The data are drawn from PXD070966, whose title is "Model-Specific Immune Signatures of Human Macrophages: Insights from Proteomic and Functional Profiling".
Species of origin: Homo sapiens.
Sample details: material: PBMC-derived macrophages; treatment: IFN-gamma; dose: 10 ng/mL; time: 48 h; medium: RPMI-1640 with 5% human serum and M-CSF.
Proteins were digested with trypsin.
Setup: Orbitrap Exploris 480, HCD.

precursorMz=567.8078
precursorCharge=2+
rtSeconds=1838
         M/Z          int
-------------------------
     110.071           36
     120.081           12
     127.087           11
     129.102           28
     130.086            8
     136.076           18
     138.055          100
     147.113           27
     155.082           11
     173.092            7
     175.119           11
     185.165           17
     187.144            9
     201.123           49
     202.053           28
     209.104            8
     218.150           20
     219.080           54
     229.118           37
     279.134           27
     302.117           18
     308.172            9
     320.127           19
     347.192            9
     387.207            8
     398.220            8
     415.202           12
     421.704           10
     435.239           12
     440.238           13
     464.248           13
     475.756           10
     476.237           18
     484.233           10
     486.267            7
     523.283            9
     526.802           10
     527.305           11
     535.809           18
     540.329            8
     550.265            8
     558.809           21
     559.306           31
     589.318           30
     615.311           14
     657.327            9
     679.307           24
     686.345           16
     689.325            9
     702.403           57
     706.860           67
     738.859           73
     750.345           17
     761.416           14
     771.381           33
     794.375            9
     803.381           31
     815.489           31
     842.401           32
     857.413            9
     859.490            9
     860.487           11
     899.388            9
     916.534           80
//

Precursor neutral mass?
That works out to 1133.601 Da: (m/z − 1.00728) × 2.

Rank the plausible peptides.
AM[+15.9949]TILLEEAK
Assignment confidence: 99%

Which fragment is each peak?
y1-H2O at 129.102, y1-NH3 at 130.086, y1 at 147.113, b2-CH4SO at 155.082, y2-NH3 at 201.123, y2 at 218.150, b2 at 219.080, b3-H2O at 302.117, b3 at 320.127, y3 at 347.192, b4-H2O at 415.202, y4 at 476.237, y9-H2O++ at 523.283, precursor-CH4SO++ at 535.809, y5 at 589.318, y6 at 702.403, y7 at 815.489, y8 at 916.534

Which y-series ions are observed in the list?
y1, y2, y3, y4, y5, y6, y7 and y8.

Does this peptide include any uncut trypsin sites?
The peptide contains none.